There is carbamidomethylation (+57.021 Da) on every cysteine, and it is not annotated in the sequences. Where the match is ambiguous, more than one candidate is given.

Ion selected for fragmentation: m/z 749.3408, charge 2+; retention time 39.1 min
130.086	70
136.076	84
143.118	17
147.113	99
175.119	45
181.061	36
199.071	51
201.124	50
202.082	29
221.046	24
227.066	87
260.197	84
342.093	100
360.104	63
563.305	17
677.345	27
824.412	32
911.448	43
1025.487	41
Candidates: {"EDDLNSFNSTDLK": 0.99}
Mods: none | Monoisotopic mass: 1496.6631 Da | Precursor error: +2.6 ppm | Share of listed intensity explained: 69% | Cleavages seen: 8 of 12 | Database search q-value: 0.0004 | Measured neutral mass: 1496.667 Da | Order taken from the database: E1-D3, S9-D11
Assigned peaks:
130.09 y1-NH3
147.11 y1
202.08 int NS
227.07 b2-H2O
260.20 y2
342.09 b3-H2O
360.10 b3
563.31 y5
677.35 y6
824.41 y7
911.45 y8
1025.49 y9

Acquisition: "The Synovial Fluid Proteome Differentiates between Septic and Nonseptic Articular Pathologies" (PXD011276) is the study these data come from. The material is from Equus caballus. Conditions of this sample: material: synovial fluid; health: osteoarthritis; extract: ProteoMiner low-abundance protein enrichment, on-bead tryptic digest. Proteins were subjected to digestion with trypsin. The peptides were measured on Q Exactive.